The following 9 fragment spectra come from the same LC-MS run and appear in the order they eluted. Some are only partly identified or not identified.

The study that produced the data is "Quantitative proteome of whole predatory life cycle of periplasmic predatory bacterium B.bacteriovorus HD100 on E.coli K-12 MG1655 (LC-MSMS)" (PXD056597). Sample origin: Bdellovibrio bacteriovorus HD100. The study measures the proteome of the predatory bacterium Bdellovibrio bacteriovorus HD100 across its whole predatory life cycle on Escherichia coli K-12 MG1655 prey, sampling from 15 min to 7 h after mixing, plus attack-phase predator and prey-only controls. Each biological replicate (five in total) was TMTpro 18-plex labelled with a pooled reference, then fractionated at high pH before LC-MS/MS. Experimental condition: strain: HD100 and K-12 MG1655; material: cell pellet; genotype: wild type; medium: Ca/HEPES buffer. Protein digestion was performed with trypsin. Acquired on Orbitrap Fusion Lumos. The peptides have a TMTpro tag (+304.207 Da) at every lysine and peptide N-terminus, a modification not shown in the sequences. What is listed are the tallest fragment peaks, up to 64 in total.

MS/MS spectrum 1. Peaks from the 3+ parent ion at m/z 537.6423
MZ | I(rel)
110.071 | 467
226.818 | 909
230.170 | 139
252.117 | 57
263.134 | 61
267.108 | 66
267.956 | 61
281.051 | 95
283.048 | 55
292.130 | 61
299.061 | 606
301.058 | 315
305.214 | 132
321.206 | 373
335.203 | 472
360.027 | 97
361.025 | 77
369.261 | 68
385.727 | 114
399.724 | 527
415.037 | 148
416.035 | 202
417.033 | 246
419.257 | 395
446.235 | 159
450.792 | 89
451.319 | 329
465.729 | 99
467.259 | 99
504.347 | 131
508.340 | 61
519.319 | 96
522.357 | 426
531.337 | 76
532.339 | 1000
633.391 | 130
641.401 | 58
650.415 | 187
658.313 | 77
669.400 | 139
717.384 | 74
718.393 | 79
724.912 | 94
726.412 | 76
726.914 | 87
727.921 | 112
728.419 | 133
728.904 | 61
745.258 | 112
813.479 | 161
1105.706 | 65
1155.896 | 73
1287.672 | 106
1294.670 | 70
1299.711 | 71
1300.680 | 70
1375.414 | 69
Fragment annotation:
451.319,y(1)
522.357,y(2)
650.415,y(3)
813.479,y(4)
419.257,b(1)
532.339,b(2)
669.400,b(3)
335.203,b(3)++
399.724,b(4)++
633.391,y(3)-NH3
504.347,a(2)
641.401,a(3)
267.108,int(HE)
292.130,int(YQ)
110.071,imm(H)
305.214,whole tag
ID: NIHEYQAK
Posterior probability: 50%
Other possibilities: NLHEYQAK (50%)
These differ only by I and L, which have the same mass.
Observed mass: 1609.905 Da

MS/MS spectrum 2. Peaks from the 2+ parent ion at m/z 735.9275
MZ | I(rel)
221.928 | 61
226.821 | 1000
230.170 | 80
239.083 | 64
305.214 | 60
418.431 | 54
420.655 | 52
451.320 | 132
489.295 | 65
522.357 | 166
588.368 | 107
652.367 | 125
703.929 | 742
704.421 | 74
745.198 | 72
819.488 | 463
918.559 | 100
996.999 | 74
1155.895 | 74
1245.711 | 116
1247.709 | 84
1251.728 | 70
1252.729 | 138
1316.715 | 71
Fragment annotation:
451.320,y(1)
522.357,y(2)
819.488,y(5)
918.559,y(6)
652.367,b(3)
704.421,y(4)-H2O
588.368,b(3)-CH4SO
703.929,parent-CH4SO++
305.214,whole tag
ID: M(ox)TVPAEAK
Posterior probability: 99%
Observed mass: 1469.840 Da

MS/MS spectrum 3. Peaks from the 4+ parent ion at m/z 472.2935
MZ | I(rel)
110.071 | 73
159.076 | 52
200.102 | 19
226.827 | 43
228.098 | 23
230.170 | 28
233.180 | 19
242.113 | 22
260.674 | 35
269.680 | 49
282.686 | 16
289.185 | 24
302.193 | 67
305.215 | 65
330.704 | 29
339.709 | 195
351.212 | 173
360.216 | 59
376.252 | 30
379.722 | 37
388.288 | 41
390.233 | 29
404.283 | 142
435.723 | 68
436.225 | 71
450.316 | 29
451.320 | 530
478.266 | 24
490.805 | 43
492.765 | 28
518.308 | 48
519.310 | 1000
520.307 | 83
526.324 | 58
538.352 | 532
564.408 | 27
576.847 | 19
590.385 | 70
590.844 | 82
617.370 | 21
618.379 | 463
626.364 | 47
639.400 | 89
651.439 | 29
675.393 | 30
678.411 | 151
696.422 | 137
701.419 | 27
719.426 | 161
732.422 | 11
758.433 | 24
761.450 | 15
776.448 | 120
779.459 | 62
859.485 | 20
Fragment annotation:
451.320,y(1)
564.408,y(2)
376.252,b(1)
490.805,b(4)++
526.324,b(5)++
590.844,b(6)++
626.364,b(7)++
305.215,whole tag
ID: AKDGAEAAIK
Posterior probability: 99%
Observed mass: 1885.145 Da
Probably mixed in: VDVTGTSK, 3+, precursor 472.28. Ions: b(2) 519.310, y(2) 538.352, b(3) 618.379, y(3) 639.400, y(4) 696.422, b(4) 719.426, b(5) 776.448

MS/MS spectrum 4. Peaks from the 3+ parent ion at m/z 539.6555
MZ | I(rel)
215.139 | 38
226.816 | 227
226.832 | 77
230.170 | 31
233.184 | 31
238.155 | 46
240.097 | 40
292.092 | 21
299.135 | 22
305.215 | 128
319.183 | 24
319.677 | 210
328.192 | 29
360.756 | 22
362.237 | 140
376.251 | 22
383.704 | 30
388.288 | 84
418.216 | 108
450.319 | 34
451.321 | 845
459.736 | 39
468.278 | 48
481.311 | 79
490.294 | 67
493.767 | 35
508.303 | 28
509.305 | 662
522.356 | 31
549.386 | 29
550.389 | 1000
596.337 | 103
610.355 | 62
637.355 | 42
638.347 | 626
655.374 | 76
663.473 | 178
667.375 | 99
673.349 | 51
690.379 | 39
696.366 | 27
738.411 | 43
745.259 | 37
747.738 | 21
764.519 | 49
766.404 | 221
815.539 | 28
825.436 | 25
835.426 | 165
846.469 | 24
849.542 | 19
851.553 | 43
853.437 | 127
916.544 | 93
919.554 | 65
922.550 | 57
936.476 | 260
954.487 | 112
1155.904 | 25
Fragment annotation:
451.321,y(1)
550.389,y(2)
663.473,y(3)
764.519,y(4)
851.553,y(5)
362.237,b(1)
509.305,b(2)
638.347,b(3)
766.404,b(4)
853.437,b(5)
954.487,b(6)
835.426,b(5)-H2O
936.476,b(6)-H2O
481.311,a(2)
610.355,a(3)
738.411,a(4)
215.139,int(TI)
305.215,whole tag
ID: GFEQSTIVK
Posterior probability: 99%
Observed mass: 1615.945 Da

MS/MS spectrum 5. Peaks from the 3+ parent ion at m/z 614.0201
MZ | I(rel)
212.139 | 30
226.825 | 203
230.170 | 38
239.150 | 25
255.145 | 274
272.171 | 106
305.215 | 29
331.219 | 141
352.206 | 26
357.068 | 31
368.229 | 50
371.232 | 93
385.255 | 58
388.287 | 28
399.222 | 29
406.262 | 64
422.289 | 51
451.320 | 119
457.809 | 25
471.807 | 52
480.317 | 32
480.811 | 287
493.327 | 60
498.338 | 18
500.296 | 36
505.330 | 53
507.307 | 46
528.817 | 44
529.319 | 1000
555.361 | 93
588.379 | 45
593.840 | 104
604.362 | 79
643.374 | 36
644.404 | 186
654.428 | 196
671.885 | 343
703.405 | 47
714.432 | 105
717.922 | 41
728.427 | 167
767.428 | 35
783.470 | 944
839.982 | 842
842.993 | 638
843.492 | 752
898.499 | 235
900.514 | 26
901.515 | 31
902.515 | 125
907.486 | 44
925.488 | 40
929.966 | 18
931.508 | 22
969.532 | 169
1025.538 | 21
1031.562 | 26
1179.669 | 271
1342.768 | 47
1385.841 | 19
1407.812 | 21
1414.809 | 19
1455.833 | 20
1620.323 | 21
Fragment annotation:
451.320,y(1)
588.379,y(2)
703.405,y(3)
352.206,y(3)++
604.362,b(3)
767.428,b(4)
925.488,b(6)
907.486,b(6)-H2O
305.215,whole tag
ID: GELYASVIDHK
Posterior probability: 55%
Other possibilities: GEIYASVIDHK (30%)
These differ only by I and L, which have the same mass.
Observed mass: 1839.038 Da

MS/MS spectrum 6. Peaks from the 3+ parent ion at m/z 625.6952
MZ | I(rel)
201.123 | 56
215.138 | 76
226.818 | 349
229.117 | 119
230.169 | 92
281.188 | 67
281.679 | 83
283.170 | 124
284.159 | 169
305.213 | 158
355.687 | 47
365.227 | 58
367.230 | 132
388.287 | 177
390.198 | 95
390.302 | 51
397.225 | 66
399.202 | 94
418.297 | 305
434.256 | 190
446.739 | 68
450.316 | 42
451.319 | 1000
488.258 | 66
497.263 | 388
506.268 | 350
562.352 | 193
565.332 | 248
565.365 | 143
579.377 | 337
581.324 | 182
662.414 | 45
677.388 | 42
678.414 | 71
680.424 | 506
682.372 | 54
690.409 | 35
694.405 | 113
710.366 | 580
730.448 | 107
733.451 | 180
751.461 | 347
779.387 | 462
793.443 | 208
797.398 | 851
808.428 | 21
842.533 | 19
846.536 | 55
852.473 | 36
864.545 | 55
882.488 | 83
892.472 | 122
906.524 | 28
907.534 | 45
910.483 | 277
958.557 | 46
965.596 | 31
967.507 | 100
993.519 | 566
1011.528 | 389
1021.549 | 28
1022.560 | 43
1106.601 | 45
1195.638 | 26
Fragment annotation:
451.319,y(1)
579.377,y(2)
680.424,y(3)
751.461,y(4)
864.545,y(5)
965.596,y(6)
434.256,b(1)
581.324,b(2)
710.366,b(3)
797.398,b(4)
910.483,b(5)
1011.528,b(6)
562.352,y(2)-NH3
281.679,y(2)-NH3++
662.414,y(3)-H2O
733.451,y(4)-H2O
367.230,y(4)-H2O++
846.536,y(5)-H2O
779.387,b(4)-H2O
892.472,b(5)-H2O
993.519,b(6)-H2O
1106.601,b(7)-H2O
682.372,a(3)
882.488,a(5)
201.123,int(SI)
215.138,int(IT)
305.213,whole tag
ID: EFESITIATQK
Posterior probability: 99%
Observed mass: 1874.064 Da
Probably mixed in: IM(ox)IDLDGTENK, 3+, precursor 625.01. Ions: b(2) 565.332, y(2) 565.365, b(3) 678.414, y(3) 694.405, b(4) 793.443, y(5) 852.473, b(5) 906.524, b(6) 1021.549

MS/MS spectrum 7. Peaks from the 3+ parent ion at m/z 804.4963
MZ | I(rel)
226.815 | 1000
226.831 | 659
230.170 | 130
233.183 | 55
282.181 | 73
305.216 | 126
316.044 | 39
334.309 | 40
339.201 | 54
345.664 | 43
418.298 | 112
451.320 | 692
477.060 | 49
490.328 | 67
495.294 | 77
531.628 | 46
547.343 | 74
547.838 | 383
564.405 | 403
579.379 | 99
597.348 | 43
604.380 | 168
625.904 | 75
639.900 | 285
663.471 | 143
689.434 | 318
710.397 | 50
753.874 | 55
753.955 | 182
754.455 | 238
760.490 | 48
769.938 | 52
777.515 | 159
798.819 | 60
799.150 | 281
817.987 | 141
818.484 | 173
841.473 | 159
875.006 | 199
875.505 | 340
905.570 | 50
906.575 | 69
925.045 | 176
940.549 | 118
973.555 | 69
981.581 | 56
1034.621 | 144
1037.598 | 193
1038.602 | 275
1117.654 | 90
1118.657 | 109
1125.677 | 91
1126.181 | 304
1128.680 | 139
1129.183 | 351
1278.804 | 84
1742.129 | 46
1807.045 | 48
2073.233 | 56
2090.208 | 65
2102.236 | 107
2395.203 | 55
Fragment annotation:
451.320,y(1)
564.405,y(2)
663.471,y(3)
777.515,y(4)
905.570,y(5)
1034.621,y(6)
418.298,b(1)
547.343,b(2)
490.328,b(3)++
547.838,b(4)++
604.380,b(5)++
639.900,b(6)++
689.434,b(7)++
753.955,b(8)++
817.987,b(9)++
875.006,b(10)++
760.490,y(4)-NH3
798.819,parent-NH3+++
305.216,whole tag
754.455,b(8)++ isotope
818.484,b(9)++ isotope
875.505,b(10)++ isotope
ID: LEKDLAVEQNVIK
Posterior probability: 99%
Observed mass: 2410.467 Da

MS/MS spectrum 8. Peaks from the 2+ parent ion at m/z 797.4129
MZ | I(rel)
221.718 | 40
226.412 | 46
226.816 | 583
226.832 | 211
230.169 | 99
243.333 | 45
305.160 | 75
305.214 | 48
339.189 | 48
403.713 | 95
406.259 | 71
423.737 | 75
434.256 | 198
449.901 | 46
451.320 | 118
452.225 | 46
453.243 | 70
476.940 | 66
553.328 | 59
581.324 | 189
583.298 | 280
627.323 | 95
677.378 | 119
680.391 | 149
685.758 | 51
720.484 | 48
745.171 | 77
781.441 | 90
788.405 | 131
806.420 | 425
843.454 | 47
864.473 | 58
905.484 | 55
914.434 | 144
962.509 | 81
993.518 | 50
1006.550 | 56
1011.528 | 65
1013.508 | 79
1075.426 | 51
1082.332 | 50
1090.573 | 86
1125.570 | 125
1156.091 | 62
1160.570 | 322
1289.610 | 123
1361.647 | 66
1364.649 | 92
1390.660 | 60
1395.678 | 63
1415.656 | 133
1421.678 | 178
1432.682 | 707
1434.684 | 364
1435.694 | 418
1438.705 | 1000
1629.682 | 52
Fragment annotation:
583.298,y(4)
914.434,y(7)
1013.508,y(8)
1160.570,y(9)
434.256,b(1)
581.324,b(2)
680.391,b(3)
781.441,b(4)
1011.528,b(6)
1125.570,b(7)
305.160,y(2)-NH3
452.225,y(3)-NH3
864.473,b(5)-H2O
993.518,b(6)-H2O
406.259,a(1)
553.328,a(2)
788.405,parent-H2O++
305.214,whole tag
ID: EFVTTENFFR
Posterior probability: 99%
Observed mass: 1592.811 Da

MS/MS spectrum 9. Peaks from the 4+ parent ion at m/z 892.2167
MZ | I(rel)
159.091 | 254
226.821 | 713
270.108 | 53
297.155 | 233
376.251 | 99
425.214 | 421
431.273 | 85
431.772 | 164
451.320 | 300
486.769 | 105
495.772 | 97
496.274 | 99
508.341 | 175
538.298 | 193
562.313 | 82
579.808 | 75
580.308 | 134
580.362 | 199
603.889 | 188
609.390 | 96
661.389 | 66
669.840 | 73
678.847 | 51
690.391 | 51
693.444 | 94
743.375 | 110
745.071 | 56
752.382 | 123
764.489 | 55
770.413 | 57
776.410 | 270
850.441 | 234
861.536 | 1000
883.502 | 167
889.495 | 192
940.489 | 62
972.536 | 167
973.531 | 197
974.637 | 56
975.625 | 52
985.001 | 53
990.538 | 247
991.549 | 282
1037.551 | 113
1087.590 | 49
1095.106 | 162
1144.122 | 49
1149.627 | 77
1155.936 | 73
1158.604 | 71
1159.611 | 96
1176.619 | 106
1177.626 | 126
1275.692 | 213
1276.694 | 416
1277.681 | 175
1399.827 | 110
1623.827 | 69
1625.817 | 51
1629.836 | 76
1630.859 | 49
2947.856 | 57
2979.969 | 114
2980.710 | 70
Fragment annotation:
451.320,y(1)
508.341,y(2)
609.390,y(3)
940.489,y(6)
376.251,b(1)
770.413,b(5)
883.502,b(6)
678.847,b(10)++
752.382,b(11)++
850.441,b(13)++
985.001,b(16)++
669.840,b(10)-H2O++
743.375,b(11)-H2O++
ID: AAHEGLPQM(ox)TFPVPDGIVFANIDSETGK
Posterior probability: 90%
Observed mass: 3564.838 Da